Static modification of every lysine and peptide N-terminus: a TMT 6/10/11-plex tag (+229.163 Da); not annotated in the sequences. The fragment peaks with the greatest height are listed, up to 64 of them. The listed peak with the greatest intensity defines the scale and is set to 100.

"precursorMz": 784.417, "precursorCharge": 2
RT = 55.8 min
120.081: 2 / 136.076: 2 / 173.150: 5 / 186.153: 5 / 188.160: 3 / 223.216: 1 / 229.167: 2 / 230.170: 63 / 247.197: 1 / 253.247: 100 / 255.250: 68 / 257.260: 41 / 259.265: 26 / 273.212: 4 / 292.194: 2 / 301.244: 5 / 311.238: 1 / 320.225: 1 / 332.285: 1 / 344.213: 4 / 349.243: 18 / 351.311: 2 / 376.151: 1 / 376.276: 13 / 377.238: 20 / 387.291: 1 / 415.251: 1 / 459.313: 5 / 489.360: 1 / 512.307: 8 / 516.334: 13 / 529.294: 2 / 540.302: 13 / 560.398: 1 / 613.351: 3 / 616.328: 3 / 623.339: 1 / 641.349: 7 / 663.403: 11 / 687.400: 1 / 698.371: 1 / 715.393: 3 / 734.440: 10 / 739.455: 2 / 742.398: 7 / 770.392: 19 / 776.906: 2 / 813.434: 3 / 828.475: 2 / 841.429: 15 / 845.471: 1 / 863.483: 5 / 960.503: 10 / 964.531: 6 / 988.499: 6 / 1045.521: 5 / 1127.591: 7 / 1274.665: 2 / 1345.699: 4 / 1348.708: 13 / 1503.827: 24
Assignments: 120.081 -> imm F | 136.076 -> imm Y | 230.170 -> cleaved tag | 349.243 -> a1 | 376.276 -> y1 | 377.238 -> b1 | 459.313 -> y2-CH4SO | 512.307 -> a2 | 516.334 -> y3-CH4SO | 540.302 -> b2 | 613.351 -> a3 | 623.339 -> b3-H2O | 641.349 -> b3 | 663.403 -> y4-CH4SO | 734.440 -> y5-CH4SO | 742.398 -> a4 | 770.392 -> b4 | 813.434 -> a5 | 841.429 -> b5 | 863.483 -> y6-CH4SO | 960.503 -> a6 | 964.531 -> y7-CH4SO | 988.499 -> b6 | 1045.521 -> b7 | 1127.591 -> y8-CH4SO
Candidates, best first: {"FYTEAFGM[+15.9949]K": "almost certain"}
Modifications: oxidation on M8 | Monoisotopic mass: 1566.8158 Da | Cleavages seen: 8 of 8 | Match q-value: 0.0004 | Observed mass: 1566.819 Da | Order not fixed by the main ion series: none

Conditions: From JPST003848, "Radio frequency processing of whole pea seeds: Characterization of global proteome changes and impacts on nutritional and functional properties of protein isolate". The sample was obtained from Lathyrus oleraceus subsp. oleraceus. Recorded for this sample: material: seed protein isolate. Peptides were generated by digestion with trypsin. The peptides were measured on Q Exactive.